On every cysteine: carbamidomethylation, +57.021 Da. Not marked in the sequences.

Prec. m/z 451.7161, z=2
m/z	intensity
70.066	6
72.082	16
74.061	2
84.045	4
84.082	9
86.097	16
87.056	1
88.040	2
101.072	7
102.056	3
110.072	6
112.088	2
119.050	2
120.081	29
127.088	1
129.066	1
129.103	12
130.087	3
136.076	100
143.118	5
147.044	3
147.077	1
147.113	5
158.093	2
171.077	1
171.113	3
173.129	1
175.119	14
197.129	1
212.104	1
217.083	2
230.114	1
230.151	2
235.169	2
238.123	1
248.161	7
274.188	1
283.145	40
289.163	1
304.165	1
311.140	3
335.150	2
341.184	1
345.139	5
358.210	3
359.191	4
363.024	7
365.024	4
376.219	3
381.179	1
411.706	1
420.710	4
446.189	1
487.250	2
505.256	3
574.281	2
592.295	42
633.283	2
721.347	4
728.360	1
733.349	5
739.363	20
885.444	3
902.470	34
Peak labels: 147.113 y1 +K | 248.161 y2 +T | 376.219 y3 +Q | 592.295 y5 +SE | 739.363 y6 +F | 311.140 b2 +YF | 129.103 y1-H2O | 130.087 y1-NH3 | 230.151 y2-H2O | 358.210 y3-H2O | 359.191 y3-NH3 | 487.250 y4-H2O | 574.281 y5-H2O | 721.347 y6-H2O | 283.145 a2 | 212.104 internal-QT-H2O | 217.083 internal-SE | 230.114 internal-QT | 345.139 internal-SEQ | 446.189 internal-SEQT | 74.061 immonium T | 84.045 immonium E-H2O | 84.082 immonium K-NH3 | 101.072 immonium Q | 102.056 immonium E | 120.081 immonium F | 136.076 immonium Y
Best candidate: YFSEQTK, almost certain, 99%
Modifications: none
Elemental formula: C41H59N9O14
Mass error: -0.6 ppm
Observed mass: 901.418 Da
Order not shown by the fragments: S3-E4

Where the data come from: The sample was obtained from Enterobacter cloacae. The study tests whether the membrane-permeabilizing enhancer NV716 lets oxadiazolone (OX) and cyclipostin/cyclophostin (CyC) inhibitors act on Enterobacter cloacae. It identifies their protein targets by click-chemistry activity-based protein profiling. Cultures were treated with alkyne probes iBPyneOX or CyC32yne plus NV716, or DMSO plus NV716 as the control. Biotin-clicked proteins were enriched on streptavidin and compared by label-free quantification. Sample conditions: strain: ATCC 23355; material: cell lysate; extract: streptavidin enrichment of click-labelled proteins. Protease used: trypsin. The experiment used Q Exactive Plus as its mass spectrometer. These are deconvoluted peaks, so an ion of higher charge, the precursor included, can appear at its 1+ m/z.